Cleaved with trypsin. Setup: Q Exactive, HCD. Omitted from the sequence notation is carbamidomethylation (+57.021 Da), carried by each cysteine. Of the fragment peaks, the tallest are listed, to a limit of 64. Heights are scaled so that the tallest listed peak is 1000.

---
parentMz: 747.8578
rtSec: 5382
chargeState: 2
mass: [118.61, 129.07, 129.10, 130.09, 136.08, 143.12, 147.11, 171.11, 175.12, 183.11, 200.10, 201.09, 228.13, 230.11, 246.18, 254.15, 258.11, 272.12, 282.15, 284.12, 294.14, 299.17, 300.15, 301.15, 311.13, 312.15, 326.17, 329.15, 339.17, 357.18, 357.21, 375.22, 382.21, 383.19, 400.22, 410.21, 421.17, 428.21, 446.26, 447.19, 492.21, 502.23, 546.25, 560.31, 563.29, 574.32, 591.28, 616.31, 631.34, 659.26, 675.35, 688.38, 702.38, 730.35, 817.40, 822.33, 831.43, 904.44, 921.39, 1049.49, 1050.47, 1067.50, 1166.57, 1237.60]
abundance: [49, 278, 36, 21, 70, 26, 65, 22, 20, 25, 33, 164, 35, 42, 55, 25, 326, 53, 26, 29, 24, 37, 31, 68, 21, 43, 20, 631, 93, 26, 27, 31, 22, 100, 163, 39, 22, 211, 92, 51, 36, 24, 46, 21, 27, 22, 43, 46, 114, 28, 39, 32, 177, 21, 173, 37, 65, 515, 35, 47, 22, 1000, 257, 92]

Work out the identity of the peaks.
147.11 -> y1, 246.18 -> y2, 375.22 -> y3, 446.26 -> y4, 574.32 -> y5, 631.34 -> y6, 702.38 -> y7, 817.40 -> y8, 904.44 -> y9, 1067.50 -> y10, 1166.57 -> y11, 1237.60 -> y12, 129.07 -> b2, 258.11 -> b3, 329.15 -> b4, 428.21 -> b5, 591.28 -> b6, 921.39 -> b10, 129.10 -> y1-H2O, 130.09 -> y1-NH3, 357.21 -> y3-H2O, 1049.49 -> y10-H2O, 1050.47 -> y10-NH3, 311.13 -> b4-H2O, 410.21 -> b5-H2O, 230.11 -> a3, 301.15 -> a4, 400.22 -> a5, 143.12 -> int(AV-CO), 171.11 -> int(AV), 200.10 -> int(QA), 201.09 -> int(AE), 272.12 -> int(AEA), 282.15 -> int(EAV-H2O), 300.15 -> int(EAV), 136.08 -> Y immonium

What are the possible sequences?
GAEAVYSDAGQAEVK
Match probability: 99%

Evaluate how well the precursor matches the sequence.
The theoretical value, m/z 747.8572, yields a relative error of +0.8 ppm.

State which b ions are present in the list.
b2, b3, b4, b5, b6 and b10.